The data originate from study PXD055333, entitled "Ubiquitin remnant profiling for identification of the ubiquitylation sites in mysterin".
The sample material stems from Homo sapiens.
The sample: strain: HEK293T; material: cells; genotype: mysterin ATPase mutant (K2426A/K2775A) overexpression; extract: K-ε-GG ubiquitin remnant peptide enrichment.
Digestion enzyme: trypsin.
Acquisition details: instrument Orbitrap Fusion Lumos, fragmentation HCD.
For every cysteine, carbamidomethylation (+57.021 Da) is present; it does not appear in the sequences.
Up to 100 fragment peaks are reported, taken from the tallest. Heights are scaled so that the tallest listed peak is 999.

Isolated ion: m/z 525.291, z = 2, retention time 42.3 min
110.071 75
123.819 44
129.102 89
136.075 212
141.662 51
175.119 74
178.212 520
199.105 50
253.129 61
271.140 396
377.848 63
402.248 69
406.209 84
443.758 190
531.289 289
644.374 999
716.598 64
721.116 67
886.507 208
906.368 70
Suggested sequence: YK(+114.04)IENIR
Conf.: 0.99
Could also be: nothing close
Calculated monoisotopic mass: 1048.5665 Da | Cleavages seen: 5 of 6 | Protein match: Ubiquitin carboxyl-terminal hydrolase isozyme L5 (UCHL5, Q9Y5K5) | Protein positions: 281-287 | Organism: Homo sapiens | Residues the ladder does not order: N5-I6
Matched peaks: 644.374: y5 | 531.289: y4 | 136.075: imm(Y) | 886.507: y6 | 443.758: y6++ | 406.209: b2 | 175.119: y1 | 402.248: y3